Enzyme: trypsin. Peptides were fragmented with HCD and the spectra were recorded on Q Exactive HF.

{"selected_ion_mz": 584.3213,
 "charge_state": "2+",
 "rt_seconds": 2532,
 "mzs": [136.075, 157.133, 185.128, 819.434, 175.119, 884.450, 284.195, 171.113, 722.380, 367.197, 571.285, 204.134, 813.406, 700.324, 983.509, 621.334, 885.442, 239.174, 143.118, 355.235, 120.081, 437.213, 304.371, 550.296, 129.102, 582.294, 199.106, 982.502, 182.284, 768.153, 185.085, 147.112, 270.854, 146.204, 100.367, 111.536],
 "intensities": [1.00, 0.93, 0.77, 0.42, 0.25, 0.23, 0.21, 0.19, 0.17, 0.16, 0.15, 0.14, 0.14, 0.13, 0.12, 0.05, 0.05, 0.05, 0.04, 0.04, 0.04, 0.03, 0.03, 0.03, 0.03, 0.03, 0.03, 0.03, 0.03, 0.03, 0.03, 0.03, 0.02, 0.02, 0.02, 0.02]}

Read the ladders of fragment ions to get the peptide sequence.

The precursor ion (m/z 584.3213, charge 2+) has a neutral mass of 1166.628 Da.

Reading from the C-terminal end, the y series starts at water plus a proton (19.018):
y1 147.112: +128.094 = K
y2 204.134: +57.022 = G
y3 367.197: +163.063 = Y
y5 571.285: +204.088 = a gap that fits F + G (order open)
y6 700.324: +129.039 = E
y7 813.406: +113.082 = L/I
y8 884.450: +71.044 = A
y9 983.509: +99.059 = V
From the final y ion to the full peptide (MH+): 184.13 = a gap that fits A + L/I (order open)

In the b series, reading runs from the N-terminus and begins at a proton (1.007):
b2 185.128: +184.121 = a gap that fits A + L/I (order open)
b3 284.195: +99.067 = V
b4 355.235: +71.040 = A

That gives <184.121>VALE<204.088>YGK; these steps do not settle the rest. L is written for L/I.

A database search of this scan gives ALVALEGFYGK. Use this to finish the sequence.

184.121: AL, 184.121 by calculation
204.088: GF, 204.090 by calculation
Peptide mass: 1166.634 Da (calculated).

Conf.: near certain, 99%
Fragment matches:
| m/z | ion |
|---|---|
| 120.081 | F immonium |
| 129.102 | y1-H2O |
| 136.075 | Y immonium |
| 143.118 | internal VA-CO |
| 147.112 | y1 |
| 157.133 | a2 |
| 171.113 | internal VA |
| 185.128 | b2 |
| 204.134 | y2 |
| 284.195 | b3 |
| 355.235 | b4 |
| 367.197 | y3 |
| 571.285 | y5 |
| 700.324 | y6 |
| 813.406 | y7 |
| 884.450 | y8 |
| 983.509 | y9 |
Further peaks fit a co-eluting peptide: IAYPTALFDR, charge 2, m/z 583.81; its peaks: y1 175.119, y3 437.213, y4 550.296, y5 621.334, y6 722.380, y7 819.434, y8 982.502